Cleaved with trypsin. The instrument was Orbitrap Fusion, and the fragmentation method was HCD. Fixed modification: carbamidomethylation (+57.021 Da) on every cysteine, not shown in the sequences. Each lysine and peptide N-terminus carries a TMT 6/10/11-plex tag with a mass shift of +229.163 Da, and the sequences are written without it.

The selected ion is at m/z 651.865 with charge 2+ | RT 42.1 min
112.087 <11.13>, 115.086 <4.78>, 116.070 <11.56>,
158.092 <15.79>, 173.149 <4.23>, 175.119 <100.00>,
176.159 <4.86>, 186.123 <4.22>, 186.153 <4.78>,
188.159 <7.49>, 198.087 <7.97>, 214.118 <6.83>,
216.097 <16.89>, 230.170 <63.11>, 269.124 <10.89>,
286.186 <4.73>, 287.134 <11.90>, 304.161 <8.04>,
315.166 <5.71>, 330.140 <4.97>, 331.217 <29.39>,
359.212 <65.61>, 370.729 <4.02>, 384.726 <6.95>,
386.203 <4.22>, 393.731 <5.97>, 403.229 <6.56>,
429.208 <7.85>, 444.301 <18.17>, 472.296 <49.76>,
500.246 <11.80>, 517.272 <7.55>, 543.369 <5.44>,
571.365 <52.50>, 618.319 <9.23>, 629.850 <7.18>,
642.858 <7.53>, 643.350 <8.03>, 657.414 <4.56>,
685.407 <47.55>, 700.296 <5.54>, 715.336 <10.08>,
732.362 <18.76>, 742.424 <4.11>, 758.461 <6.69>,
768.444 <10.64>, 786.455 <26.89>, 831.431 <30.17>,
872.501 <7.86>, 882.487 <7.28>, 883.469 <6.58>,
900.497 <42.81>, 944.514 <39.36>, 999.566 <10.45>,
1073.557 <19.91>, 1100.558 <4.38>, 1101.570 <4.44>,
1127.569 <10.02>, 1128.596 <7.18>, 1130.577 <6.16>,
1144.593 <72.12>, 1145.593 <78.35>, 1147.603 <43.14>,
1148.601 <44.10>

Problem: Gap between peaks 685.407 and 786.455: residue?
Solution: The gap is 101.048, which matches threonine (T), residue mass 101.048.

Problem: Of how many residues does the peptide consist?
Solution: 9 amino acid residues.

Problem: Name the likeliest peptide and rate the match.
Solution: EIVNTNVER 99%

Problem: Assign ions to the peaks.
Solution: 175.12 [y1] | 359.21 [b1] | 230.17 [intact tag] | 571.37 [b3] | 472.30 [b2] | 685.41 [b4] | 900.50 [b6] | 944.51 [y8] | 831.43 [y7] | 331.22 [a1] | 786.46 [b5] | 732.36 [y6] | 444.30 [a2] | 216.10 [internal NT] | 158.09 [y1-NH3] | 287.13 [y2-NH3] | 500.25 [y4-NH3] | 112.09 [Imm-R-NH3] | 768.44 [b5-H2O] | 999.57 [b7] | 715.34 [y6-NH3] | 618.32 [y5] | 304.16 [y2] | 643.35 [precursor-NH3++] | 198.09 [internal NT-H2O] | 872.50 [a6] | 429.21 [internal VNTN] | 517.27 [y4] | 642.86 [precursor-H2O++] | 882.49 [b6-H2O] | 214.12 [internal VN] | 758.46 [a5] | 883.47 [b6-NH3] | 403.23 [y3] | 315.17 [internal VNT] | 543.37 [a3] | 330.14 [internal NTN] | 657.41 [a4] | 386.20 [y3-NH3] | 186.12 [internal VN-CO]

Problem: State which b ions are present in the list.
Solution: b1, b2, b3, b4, b5, b6 and b7.